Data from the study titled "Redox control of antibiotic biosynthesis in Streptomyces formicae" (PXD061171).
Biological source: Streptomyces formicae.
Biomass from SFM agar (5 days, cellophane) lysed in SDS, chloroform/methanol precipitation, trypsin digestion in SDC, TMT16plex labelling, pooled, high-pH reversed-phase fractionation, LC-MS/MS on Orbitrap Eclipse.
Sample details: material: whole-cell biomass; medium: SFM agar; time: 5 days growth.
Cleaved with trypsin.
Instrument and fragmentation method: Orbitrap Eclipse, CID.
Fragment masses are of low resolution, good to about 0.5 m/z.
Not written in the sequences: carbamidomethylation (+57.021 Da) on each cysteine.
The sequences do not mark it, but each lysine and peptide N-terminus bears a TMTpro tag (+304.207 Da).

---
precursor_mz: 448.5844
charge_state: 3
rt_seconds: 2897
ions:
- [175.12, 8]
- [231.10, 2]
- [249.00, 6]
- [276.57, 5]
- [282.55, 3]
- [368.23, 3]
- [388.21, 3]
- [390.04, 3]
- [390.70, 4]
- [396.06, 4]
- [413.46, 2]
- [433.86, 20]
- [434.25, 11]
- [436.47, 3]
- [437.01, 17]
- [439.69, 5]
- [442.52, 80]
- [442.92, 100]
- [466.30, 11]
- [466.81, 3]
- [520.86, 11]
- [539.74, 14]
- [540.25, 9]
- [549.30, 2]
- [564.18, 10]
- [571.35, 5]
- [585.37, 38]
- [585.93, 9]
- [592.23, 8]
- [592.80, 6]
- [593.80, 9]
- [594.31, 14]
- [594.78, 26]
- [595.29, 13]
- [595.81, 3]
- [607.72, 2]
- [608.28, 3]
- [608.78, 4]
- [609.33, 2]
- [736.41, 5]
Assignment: RFATPYER
Estimated probability: 0.99
Modifications: only the fixed ones | Precursor error: -0.3 ppm | Intensity explained: 32% | Bonds covered: 5 of 7 | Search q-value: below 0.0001 | Organism: Streptomyces formicae
Assigned peaks: 175.12: y1, 442.52: y7++, 520.86: b6++, 564.18: y4, 585.37: b7++, 608.28: b2, 736.41: y6